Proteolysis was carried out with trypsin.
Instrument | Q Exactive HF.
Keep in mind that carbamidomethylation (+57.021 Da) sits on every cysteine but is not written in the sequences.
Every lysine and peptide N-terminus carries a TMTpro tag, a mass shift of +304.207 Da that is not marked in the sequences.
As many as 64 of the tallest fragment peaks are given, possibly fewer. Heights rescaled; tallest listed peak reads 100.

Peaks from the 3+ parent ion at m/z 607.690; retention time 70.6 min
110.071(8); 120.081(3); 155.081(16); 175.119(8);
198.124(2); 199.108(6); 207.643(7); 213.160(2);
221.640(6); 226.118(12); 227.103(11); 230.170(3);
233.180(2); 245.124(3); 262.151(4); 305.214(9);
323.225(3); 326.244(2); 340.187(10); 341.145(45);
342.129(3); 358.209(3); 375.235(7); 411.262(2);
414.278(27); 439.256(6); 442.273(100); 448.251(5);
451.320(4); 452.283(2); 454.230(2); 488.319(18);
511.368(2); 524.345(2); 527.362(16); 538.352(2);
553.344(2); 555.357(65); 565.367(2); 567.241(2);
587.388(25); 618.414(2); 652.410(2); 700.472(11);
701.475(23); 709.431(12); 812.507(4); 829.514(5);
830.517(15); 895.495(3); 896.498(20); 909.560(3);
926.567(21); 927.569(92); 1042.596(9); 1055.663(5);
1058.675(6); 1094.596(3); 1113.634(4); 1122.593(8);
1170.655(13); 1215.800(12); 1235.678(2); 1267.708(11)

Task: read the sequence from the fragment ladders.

In neutral form, the 3+ precursor at m/z 607.690 has a mass of 1820.048 Da.

y ions read from the C-terminal end; the starting point is water plus a proton (19.018):
y1 175.119: +156.101 = R
y2 262.151: +87.032 = S
y3 375.235: +113.084 = L/I
y4 488.319: +113.084 = L/I
y5 587.388: +99.069 = V
y6 700.472: +113.084 = L/I
y7 829.514: +129.042 = E
y8 926.567: +97.053 = P
Last y ion to MH+: 894.49 = unidentified residues

b ions in order from the N-terminus, measured from a proton (1.007):
b1 442.273: +441.266 = H with the terminal +304.21
b2 555.357: +113.084 = L/I
b3 652.410: +97.053 = P
b4 709.431: +57.021 = G
b 895.495: +186.064 = a gap (could be W, or A + D, or E + G, in either order)

From these steps alone: HLPG[gap 186.064]PELVLLSR. L is written for L/I.

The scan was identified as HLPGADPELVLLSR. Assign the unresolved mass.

The gap of 186.064 is AD, calculated 186.064.
Calculated mass 1820.048 Da; observed 1820.048 Da.

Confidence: 99%
Interpreted peaks: [(110.071, "imm(H)"), (155.081, "int PG"), (175.119, "y1"), (199.108, "int PE-CO"), (213.160, "int LV"), (221.640, "b1^2+"), (226.118, "int PGA"), (227.103, "int PE"), (245.124, "y2-NH3"), (262.151, "y2"), (305.214, "intact tag"), (326.244, "int LVL"), (340.187, "int PEL"), (341.145, "int PGAD"), (342.129, "int DPE"), (358.209, "y3-NH3"), (375.235, "y3"), (414.278, "a1"), (439.256, "int PELV"), (442.273, "b1"), (448.251, "b6^2+"), (488.319, "y4"), (527.362, "a2"), (555.357, "b2"), (567.241, "int PGADPE"), (587.388, "y5"), (652.410, "b3"), (700.472, "y6"), (709.431, "b4"), (829.514, "y7"), (895.495, "b6"), (926.567, "y8")]